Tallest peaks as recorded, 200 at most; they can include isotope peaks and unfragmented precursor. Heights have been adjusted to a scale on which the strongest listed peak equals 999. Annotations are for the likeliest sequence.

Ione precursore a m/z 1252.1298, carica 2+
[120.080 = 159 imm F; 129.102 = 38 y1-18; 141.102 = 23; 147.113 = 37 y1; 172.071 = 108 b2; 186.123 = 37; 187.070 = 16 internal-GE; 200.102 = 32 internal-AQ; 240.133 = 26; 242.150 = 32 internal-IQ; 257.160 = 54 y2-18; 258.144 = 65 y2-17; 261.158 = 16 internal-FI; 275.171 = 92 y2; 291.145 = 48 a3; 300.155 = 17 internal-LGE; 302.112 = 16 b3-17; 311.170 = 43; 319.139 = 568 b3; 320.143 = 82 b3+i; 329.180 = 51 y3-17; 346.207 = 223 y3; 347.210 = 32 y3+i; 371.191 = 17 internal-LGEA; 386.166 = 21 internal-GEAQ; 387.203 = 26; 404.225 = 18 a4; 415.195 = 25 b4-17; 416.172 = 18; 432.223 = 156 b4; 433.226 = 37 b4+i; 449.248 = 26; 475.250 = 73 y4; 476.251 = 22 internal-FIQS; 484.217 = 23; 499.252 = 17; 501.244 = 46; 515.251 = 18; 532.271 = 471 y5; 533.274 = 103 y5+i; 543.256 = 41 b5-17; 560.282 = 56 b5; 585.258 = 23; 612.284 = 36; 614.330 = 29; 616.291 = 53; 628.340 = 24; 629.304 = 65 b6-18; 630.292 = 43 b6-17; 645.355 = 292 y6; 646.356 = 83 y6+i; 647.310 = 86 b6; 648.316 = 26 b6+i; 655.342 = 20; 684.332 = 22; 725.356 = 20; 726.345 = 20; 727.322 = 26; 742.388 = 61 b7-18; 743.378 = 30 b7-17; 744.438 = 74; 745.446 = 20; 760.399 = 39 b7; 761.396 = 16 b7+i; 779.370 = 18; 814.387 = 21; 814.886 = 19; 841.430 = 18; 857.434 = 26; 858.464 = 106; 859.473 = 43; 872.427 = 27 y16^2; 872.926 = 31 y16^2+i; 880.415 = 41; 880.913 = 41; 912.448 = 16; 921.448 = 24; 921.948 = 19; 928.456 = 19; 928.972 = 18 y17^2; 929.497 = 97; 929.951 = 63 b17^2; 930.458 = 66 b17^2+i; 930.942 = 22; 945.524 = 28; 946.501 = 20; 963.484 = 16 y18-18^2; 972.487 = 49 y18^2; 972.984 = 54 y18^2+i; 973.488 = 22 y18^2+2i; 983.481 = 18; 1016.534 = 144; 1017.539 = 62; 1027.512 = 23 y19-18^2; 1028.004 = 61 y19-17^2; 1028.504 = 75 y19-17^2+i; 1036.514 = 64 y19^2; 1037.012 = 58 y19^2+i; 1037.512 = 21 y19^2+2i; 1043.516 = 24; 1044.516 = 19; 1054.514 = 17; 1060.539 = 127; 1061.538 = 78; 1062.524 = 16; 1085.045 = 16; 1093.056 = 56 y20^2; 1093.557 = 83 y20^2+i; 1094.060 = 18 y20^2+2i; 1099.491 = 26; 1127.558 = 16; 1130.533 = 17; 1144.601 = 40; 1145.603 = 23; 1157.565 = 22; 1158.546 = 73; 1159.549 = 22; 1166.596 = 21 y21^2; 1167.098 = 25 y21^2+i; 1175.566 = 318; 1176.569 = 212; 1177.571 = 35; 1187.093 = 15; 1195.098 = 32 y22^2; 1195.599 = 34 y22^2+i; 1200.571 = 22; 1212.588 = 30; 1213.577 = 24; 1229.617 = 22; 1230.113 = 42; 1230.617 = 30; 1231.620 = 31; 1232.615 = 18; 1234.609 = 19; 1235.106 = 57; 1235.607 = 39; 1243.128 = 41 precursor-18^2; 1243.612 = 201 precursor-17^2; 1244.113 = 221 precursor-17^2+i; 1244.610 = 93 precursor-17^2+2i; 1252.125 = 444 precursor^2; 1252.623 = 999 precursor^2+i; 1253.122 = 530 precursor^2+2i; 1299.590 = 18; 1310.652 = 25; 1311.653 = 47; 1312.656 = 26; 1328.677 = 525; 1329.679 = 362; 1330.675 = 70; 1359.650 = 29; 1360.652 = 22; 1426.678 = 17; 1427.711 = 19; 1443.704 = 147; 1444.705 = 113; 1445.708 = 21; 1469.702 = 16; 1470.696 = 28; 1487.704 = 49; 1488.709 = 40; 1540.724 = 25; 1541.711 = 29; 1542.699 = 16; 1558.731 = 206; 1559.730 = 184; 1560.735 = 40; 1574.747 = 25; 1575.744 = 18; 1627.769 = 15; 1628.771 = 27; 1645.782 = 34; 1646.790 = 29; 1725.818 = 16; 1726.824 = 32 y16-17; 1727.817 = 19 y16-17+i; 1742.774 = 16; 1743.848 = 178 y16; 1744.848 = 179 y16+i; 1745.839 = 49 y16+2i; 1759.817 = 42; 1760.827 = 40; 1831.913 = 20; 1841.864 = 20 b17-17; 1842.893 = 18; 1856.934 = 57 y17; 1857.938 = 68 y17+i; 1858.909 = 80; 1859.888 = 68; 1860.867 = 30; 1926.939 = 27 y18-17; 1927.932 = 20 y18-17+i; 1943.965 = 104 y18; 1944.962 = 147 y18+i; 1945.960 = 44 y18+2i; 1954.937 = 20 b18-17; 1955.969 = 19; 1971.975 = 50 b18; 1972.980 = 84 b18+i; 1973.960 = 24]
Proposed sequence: NGFIQSLKDDPSQSNNLLGEAQK 99%
Elemental formula: C106H171N31O39 | Calculated mass: 2502.2350 Da | Precursor mass error: +4.0 ppm | Share of listed intensity explained: 59% | Cleavages seen: 13 of 22 | Observed mass: 2502.245 Da | Residues whose order the peaks leave open: K8-L17

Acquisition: The proteins were cleaved with trypsin. The fragments were produced by HCD.